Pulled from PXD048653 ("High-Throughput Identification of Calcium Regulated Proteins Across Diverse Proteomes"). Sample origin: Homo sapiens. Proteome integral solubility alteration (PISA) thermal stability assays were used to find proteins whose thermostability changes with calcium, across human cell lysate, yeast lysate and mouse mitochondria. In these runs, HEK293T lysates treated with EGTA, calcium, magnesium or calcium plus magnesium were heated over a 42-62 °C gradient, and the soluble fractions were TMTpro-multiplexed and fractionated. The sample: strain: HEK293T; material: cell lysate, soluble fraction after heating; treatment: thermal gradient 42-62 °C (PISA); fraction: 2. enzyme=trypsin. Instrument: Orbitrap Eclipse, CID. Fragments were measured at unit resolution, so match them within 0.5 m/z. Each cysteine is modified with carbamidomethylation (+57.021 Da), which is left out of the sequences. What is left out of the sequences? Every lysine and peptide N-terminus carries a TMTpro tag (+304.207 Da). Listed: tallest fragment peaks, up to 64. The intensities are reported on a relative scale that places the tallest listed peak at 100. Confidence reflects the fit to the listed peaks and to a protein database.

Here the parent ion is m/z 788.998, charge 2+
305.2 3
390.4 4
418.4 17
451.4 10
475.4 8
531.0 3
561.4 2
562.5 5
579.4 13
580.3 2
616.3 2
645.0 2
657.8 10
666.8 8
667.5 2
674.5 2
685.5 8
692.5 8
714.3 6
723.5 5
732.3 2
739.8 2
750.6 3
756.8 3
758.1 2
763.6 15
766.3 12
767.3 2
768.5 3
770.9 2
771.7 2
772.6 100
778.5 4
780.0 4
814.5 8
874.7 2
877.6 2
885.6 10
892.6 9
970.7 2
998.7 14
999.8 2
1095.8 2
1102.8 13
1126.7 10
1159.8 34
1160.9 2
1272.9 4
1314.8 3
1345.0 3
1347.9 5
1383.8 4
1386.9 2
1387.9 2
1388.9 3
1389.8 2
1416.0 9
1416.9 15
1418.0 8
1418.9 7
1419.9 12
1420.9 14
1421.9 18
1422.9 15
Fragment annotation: 390.4 a1, 418.4 b1, 451.4 y1, 475.4 b2, 561.4 y2-H2O, 562.5 y2-NH3, 579.4 y2, 580.3 y2+i, 667.5 b4-H2O, 674.5 y3-H2O, 685.5 b4, 692.5 y3, 763.6 y4, 780.0 p-H2O²⁺, 814.5 b5, 874.7 y5-H2O, 885.6 b6, 892.6 y5, 998.7 b7, 999.8 b7+i, 1102.8 y7, 1126.7 b8, 1159.8 y8, 1160.9 y8+i
Top candidate: LGPIEAIQK 0.99
Chemical formula: C60[13C]14H127N13[15N]4O19
Calculated mass: 1575.9845 Da
Intensity explained: 40%
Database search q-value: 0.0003
Protein match: Mitogen-activated protein kinase kinase kinase 4 (MAP3K4, Q9Y6R4)
Organism: Homo sapiens
Residues the ladder does not order: P3-I4